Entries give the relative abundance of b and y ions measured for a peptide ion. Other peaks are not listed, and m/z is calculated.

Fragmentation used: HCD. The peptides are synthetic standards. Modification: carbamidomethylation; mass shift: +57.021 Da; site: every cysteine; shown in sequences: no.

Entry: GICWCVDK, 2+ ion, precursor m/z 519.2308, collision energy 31
147.113 19 (y(1))
171.113 17 (b(2))
262.140 20 (y(2))
331.143 11 (b(3))
361.208 14 (y(3))
434.178 33 (y(6)++)
521.239 46 (y(4))
707.318 47 (y(5))
867.349 100 (y(6))

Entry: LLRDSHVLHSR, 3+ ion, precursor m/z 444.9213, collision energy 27
175.119 7 (y(1))
200.109 9 (y(3)++)
227.175 1 (b(2))
256.651 9 (y(4)++)
262.151 9 (y(2))
306.185 15 (y(5)++)
361.701 73 (b(6)++)
374.714 3 (y(6)++)
383.277 1 (b(3))
399.210 53 (y(3))
411.235 45 (b(7)++)
418.230 37 (y(7)++)
467.777 10 (b(8)++)
475.744 2 (y(8)++)
498.303 33 (b(4))
512.294 100 (y(4))
536.307 3 (b(9)++)
553.794 4 (y(9)++)
579.823 2 (b(10)++)
585.336 6 (b(5))
610.336 7 (y(10)++)
611.362 35 (y(5))
722.394 53 (b(6))
821.463 5 (b(7))
934.547 4 (b(8))

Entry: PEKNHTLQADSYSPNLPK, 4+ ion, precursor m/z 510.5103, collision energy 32
147.113 17 (y(1))
227.103 7 (b(2))
244.166 48 (y(2))
284.676 24 (y(5)++)
328.192 6 (y(6)++)
354.177 3 (b(6)++)
357.250 7 (y(3))
407.867 5 (b(11)+++)
410.719 6 (b(7)++)
471.293 8 (y(4))
474.749 15 (b(8)++)
491.232 6 (b(13)+++)
510.267 100 (b(9)++)
567.781 22 (b(10)++)
568.345 53 (y(5))
599.292 3 (b(16)+++)
606.299 3 (b(5))
611.297 40 (b(11)++)
655.377 33 (y(6))
692.828 9 (b(12)++)
707.347 5 (b(6))
820.431 3 (b(7))